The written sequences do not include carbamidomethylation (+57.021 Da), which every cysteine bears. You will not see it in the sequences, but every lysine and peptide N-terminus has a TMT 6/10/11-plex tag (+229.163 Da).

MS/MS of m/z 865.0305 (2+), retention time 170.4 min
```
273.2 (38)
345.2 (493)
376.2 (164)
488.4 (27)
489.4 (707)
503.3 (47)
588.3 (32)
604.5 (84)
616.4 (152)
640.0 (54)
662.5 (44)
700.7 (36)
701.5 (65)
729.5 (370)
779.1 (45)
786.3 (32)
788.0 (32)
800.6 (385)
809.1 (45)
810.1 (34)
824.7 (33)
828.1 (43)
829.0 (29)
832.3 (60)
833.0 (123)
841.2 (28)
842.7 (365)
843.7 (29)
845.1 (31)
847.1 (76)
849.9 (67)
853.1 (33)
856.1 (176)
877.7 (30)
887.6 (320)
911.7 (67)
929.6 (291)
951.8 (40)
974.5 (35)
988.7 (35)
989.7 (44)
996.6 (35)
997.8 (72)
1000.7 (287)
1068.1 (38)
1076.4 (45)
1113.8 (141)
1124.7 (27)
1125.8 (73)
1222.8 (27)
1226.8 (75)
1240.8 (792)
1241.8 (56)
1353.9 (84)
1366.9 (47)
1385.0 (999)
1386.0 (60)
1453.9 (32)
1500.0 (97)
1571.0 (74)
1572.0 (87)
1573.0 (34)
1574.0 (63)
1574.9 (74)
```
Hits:
1) N[+0.9840]GTLILSPVDIK | near certain
Calculated mass: 1728.0439 Da; Mass error: +1.5 ppm; From protein: 40S small subunit processome assembly factor 1 (FSAF1, Q8NDD1); Order not fixed by the main ion series: G2-T3, P8-V9
Fragment ions:
```
273.2 (38) unknown
345.2 (493) b1+
376.2 (164) y1+
488.4 (27) unknown
489.4 (707) y2+
503.3 (47) b3+
588.3 (32) a4+
604.5 (84) y3+
616.4 (152) b4+
640.0 (54) unknown
662.5 (44) unknown
700.7 (36) unknown
701.5 (65) a5+
729.5 (370) b5+
779.1 (45) unknown
786.3 (32) unknown
788.0 (32) unknown
800.6 (385) y5+
809.1 (45) unknown
810.1 (34) unknown
824.7 (33) b6-H2O+
828.1 (43) unknown
829.0 (29) unknown
832.3 (60) unknown
833.0 (123) unknown
841.2 (28) unknown
842.7 (365) b6+
843.7 (29) b6+ iso1
845.1 (31) unknown
847.1 (76) unknown
849.9 (67) unknown
853.1 (33) unknown
856.1 (176) parent-H2O++
877.7 (30) unknown
887.6 (320) y6+
911.7 (67) b7-H2O+
929.6 (291) b7+
951.8 (40) unknown
974.5 (35) unknown
988.7 (35) unknown
989.7 (44) unknown
996.6 (35) unknown
997.8 (72) unknown
1000.7 (287) y7+
1068.1 (38) unknown
1076.4 (45) unknown
1113.8 (141) y8+
1124.7 (27) unknown
1125.8 (73) b9+
1222.8 (27) b10-H2O+
1226.8 (75) y9+
1240.8 (792) b10+
1241.8 (56) b10+ iso1
1353.9 (84) b11+
1366.9 (47) y11-H2O+
1385.0 (999) y11+
1386.0 (60) y11+ iso1
1453.9 (32) unknown
1500.0 (97) unknown
1571.0 (74) unknown
1572.0 (87) unknown
1573.0 (34) unknown
1574.0 (63) unknown
1574.9 (74) unknown
```

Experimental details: Origin (species): Homo sapiens. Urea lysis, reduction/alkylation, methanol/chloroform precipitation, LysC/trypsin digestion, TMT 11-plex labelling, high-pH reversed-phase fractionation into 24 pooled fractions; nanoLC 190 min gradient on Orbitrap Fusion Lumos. Experimental condition: run type: fraction series; strain: Jurkat; material: cells; health: T-cell acute lymphoblastic leukemia cell line; time: 4 hours; tmt channels: vehicle (DMSO) x3, ALV1 1 µM, ALV2 1 µM; fraction: 15. Digestion of the proteins employed trypsin. Note that the data were acquired on Orbitrap Fusion Lumos with CID fragmentation. Fragment masses are of low resolution, good to about 0.5 m/z.